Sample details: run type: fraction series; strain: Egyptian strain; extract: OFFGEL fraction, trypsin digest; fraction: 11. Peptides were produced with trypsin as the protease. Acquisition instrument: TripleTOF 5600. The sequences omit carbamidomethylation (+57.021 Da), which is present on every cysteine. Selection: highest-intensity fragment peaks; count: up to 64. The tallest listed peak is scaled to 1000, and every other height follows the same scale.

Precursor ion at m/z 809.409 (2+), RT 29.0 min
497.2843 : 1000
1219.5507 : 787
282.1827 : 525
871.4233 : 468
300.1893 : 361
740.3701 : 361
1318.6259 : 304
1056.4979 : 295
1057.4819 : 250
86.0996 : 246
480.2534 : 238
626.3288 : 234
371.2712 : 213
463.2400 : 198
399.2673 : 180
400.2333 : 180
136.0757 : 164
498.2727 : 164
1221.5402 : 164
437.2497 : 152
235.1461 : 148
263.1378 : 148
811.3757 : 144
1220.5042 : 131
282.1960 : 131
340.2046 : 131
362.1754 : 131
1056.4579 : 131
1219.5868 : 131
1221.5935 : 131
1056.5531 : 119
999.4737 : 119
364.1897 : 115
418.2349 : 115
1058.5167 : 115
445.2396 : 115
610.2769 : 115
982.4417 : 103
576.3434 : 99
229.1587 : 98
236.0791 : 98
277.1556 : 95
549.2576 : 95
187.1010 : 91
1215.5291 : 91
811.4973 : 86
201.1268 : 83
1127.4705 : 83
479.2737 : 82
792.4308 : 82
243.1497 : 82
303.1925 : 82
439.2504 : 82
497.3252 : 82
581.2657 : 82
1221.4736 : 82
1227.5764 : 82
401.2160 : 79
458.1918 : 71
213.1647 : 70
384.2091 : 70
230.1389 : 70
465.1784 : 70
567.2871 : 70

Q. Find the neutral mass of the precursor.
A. Mass (neutral) 1616.803 Da, computed as (m/z − 1.00728) × 2.

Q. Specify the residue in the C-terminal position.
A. Arginine (R)

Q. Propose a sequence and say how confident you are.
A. VSLVYGQMNEPPGAR
Match probability: 99%

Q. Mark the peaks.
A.
400.2333,y(4)
497.2843,y(5) +P
626.3288,y(6) +E
740.3701,y(7) +N
871.4233,y(8) +M
999.4737,y(9) +Q
1056.4979,y(10) +G
1219.5507,y(11) +Y
610.2769,y(11)^2
1318.6259,y(12) +V
300.1893,b(3) +VSL
399.2673,b(4) +V
480.2534,y(5)-NH3
362.1754,y(7)-NH3^2
982.4417,y(9)-NH3
282.1827,b(3)-H2O
235.1461,internal VY-CO
263.1378,internal VY
136.0757,Imm-Y

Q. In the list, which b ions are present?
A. b3 and b4.

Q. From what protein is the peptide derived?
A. ATP synthase subunit beta (ATP2, A0A094ZPT6), residues 49 to 63.

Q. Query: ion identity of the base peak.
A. The peak at m/z 497.2843 is the ion y(5), which here means the last 5 residues (PPGAR), charge 1+.

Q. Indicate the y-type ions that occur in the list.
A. y4, y5, y6, y7, y8, y9, y10, y11 and y12.